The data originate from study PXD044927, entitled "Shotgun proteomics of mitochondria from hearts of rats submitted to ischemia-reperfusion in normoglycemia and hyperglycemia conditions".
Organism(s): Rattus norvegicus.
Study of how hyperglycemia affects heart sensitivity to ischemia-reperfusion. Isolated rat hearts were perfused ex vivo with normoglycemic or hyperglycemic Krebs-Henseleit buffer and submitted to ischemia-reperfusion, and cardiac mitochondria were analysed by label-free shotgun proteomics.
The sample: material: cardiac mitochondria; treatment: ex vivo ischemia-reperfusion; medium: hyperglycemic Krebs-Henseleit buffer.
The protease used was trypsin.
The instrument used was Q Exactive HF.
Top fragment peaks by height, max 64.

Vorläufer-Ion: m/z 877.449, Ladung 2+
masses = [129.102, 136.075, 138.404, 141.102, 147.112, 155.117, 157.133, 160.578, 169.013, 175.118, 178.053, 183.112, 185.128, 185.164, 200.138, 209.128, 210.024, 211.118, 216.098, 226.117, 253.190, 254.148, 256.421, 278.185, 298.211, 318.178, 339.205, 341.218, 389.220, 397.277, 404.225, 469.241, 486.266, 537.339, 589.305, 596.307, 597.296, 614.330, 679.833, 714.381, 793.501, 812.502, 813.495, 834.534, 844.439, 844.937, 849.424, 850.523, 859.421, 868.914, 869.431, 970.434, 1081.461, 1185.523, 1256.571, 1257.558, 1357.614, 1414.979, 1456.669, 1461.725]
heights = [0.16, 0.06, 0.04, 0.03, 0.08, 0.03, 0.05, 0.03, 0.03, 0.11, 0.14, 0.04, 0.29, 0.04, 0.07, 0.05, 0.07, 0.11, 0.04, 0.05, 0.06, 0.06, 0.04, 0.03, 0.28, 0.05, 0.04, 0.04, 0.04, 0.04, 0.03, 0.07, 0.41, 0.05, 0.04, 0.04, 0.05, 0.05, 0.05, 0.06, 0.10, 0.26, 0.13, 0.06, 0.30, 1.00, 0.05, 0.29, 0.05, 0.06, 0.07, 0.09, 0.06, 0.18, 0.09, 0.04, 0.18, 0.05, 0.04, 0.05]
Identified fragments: 147.112 (y1); 318.178 (y3); 389.220 (y4); 486.266 (y5); 614.330 (y6); 970.434 (y8); 1185.523 (y10); 1256.571 (y11); 1357.614 (y12); 1456.669 (y13); 185.128 (b2); 298.211 (b3); 397.277 (b4); 129.102 (y1-18); 469.241 (y5-17); 597.296 (y6-17); 1081.461 (y9-17); 157.133 (a2); 226.117 (int. PAG)
Leading candidate: ALLVTASQC(+125.05)QQPAGNK, 0.99
Formula: C74H124N22O25S
Explained intensity: 36%
Backbone bonds with an ion: 11 of 15
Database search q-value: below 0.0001
From protein: Adenylyl cyclase-associated protein 1 (Cap1, Q08163)
Position in protein: 84-99
Observed mass: 1752.883 Da
Residues the ladder does not order: A1-L2, S7-Q8, C9-Q10, G14-N15